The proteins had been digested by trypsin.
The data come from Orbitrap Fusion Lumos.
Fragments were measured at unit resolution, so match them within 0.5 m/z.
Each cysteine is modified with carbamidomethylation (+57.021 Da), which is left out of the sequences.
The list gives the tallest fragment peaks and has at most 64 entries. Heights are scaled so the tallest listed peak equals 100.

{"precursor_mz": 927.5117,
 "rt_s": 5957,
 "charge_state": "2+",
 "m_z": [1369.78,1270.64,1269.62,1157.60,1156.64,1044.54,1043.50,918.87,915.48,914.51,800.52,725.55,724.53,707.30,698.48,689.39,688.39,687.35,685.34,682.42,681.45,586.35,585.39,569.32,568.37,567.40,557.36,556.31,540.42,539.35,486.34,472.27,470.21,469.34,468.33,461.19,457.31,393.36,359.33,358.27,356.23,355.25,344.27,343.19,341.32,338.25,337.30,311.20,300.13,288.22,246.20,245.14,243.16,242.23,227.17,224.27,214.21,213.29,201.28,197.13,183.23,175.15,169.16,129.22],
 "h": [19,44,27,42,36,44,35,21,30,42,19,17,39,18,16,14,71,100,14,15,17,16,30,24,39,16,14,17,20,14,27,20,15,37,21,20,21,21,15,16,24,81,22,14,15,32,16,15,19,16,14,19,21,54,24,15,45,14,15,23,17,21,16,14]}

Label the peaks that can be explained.
175.15 [y1 +R]; 246.20 [y2 +A]; 461.19 [y4 +QS]; 687.35 [y6 +PE]; 800.52 [y7 +I]; 914.51 [y8 +N]; 1043.50 [y9 +E]; 1156.64 [y10 +L]; 1269.62 [y11 +L]; 242.23 [b2 +QL]; 355.25 [b3 +L]; 486.34 [b4 +M]; 585.39 [b5 +V]; 698.48 [b6 +L]; 224.27 [b2-H2O]; 337.30 [b3-H2O]; 338.25 [b3-NH3]; 468.33 [b4-H2O]; 469.34 [b4-NH3]; 567.40 [b5-H2O]; 568.37 [b5-NH3]; 681.45 [b6-NH3]; 214.21 [a2]; 356.23 [b3 13C]; 470.21 [b4-NH3 13C]; 915.48 [y8 13C]

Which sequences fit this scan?
QLLMVLLENIPEQSAR
Confidence in the match: near certain

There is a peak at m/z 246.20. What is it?
The peak at m/z 246.20 comes from y2, that is, the last 2 residues (AR), charge 1+.

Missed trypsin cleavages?
No missed cleavages.